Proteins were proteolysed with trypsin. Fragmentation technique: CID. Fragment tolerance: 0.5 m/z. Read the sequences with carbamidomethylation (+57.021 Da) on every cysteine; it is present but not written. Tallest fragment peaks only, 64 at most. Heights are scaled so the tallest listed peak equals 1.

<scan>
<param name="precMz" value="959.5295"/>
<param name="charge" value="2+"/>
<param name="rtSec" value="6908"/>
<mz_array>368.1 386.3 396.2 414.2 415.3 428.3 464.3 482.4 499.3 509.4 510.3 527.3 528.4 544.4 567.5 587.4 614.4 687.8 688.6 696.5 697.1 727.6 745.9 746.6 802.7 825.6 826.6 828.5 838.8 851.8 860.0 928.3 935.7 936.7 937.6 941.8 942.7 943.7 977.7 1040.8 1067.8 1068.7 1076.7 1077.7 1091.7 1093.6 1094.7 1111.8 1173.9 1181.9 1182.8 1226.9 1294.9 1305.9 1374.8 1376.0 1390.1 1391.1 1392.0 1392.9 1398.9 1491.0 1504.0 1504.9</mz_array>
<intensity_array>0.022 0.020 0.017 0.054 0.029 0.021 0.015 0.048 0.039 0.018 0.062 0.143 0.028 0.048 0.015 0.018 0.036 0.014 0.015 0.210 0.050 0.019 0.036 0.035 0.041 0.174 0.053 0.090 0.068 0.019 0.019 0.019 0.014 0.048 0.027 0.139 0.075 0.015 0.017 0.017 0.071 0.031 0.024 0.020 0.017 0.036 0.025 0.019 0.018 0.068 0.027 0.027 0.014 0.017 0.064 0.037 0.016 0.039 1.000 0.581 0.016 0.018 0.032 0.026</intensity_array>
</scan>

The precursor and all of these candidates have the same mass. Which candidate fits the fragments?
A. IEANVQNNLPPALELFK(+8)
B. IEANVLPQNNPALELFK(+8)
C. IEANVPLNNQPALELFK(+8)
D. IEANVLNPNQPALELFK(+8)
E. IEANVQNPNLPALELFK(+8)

IEANVPLNNQPALELFK(+8), option C. The matched b and y ions number 14 for A, 15 for B, 18 for C, 16 for D and 14 for E.

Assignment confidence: 99%
Fragment annotation:
y3 415.3
y4 544.4
y7 825.6
y9 1067.8
y10 1181.9
y12 1392.0
y12++ 696.5
y13++ 745.9
y15++ 838.8
b4 428.3
b5 527.3
b10 1093.6
y8-NH3 936.7
b5-NH3 510.3
b10-NH3 1076.7
a5 499.3
b5 isotope 528.4
y7 isotope 826.6
y9 isotope 1068.7
b10-NH3 isotope 1077.7
b10 isotope 1094.7
y10 isotope 1182.8
y12 isotope 1392.9